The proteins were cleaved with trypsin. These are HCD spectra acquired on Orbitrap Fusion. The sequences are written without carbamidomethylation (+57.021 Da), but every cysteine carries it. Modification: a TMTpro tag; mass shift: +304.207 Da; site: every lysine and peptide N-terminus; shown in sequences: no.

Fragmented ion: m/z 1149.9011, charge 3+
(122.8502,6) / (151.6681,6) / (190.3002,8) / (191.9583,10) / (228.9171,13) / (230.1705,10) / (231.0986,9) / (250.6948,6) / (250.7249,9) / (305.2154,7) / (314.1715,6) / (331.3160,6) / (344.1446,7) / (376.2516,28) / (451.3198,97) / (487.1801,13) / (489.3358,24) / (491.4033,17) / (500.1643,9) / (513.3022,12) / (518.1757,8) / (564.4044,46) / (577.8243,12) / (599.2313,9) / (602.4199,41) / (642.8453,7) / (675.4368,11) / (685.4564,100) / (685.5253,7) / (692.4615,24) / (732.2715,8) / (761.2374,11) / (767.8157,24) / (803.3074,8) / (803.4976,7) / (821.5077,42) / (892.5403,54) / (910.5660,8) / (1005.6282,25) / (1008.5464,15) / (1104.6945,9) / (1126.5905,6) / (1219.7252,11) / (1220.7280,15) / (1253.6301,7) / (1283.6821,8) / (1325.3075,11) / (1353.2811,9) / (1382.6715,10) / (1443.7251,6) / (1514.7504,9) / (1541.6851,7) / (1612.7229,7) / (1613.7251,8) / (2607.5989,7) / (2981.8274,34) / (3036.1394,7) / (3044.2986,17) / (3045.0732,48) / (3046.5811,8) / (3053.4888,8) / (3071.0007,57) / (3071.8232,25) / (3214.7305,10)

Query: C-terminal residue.
K (lysine).

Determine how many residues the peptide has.
The peptide has 25 residues.

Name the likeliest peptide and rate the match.
ALLT[Phospho]PQDEECADGDTEVDVIAEQLK (prob. 0.99)

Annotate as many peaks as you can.
231.0986,int. TE
305.2154,whole tag
314.1715,int. VDV
344.1446,int. EVD
376.2516,b(1)
451.3198,y(1)
489.3358,b(2)
564.4044,y(2)
599.2313,int. PQDEE
602.4199,b(3)
675.4368,y(3)-NH3
685.4564,b(4)-H3PO4
692.4615,y(3)
803.4976,y(4)-H2O
821.5077,y(4)
892.5403,y(5)
910.5660,b(6)-H3PO4
1005.6282,y(6)
1008.5464,b(6)
1104.6945,y(7)
1219.7252,y(8)
1220.7280,y(8) iso1
1283.6821,b(9)-H3PO4
1514.7504,b(11)-H3PO4
1541.6851,b(10)
1612.7229,b(11)
1613.7251,b(11) iso1